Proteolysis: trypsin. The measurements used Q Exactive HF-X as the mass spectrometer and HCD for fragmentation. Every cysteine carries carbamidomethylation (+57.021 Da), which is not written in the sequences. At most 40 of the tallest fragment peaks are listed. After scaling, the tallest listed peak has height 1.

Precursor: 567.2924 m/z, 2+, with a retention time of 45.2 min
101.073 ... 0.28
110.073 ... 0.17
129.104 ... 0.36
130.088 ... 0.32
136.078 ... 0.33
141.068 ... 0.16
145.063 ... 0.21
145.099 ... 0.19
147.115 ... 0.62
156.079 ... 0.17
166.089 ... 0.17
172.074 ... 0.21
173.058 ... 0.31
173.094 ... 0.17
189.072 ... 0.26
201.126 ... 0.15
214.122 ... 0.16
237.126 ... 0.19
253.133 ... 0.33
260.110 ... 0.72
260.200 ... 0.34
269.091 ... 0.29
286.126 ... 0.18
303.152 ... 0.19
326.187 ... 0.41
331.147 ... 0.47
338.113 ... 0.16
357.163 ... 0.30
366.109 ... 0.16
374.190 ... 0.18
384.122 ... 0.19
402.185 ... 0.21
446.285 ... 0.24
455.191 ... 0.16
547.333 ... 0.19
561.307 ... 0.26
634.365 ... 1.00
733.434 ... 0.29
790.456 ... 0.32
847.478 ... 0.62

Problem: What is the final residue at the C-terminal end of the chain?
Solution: Lysine, i.e. K.

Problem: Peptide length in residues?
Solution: A total of 11 residues.

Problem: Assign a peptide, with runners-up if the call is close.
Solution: DGNGGVSTWIK [almost certain, 99%]

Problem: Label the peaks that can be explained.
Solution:
129.104	y1-H2O
130.088	y1-NH3
145.063	a2
147.115	y1
172.074	internal GN
173.058	b2
214.122	internal GGV
260.200	y2
269.091	b3-H2O
384.122	b5-NH3
446.285	y3
547.333	y4
634.365	y5
733.434	y6
790.456	y7
847.478	y8

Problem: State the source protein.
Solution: Amino acid permease (CKN69_07170, A0A5F0MFI5, Carnobacterium divergens), residues 65 to 75; the same sequence is also encoded elsewhere (other genes: 2).

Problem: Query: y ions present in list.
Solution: y1, y2, y3, y4, y5, y6, y7 and y8.

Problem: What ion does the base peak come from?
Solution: The peak at m/z 634.365 is y5: the last 5 residues (STWIK), charge 1+.

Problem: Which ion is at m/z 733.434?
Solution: The peak at m/z 733.434 belongs to y6, i.e. the last 6 residues (VSTWIK), charge 1+.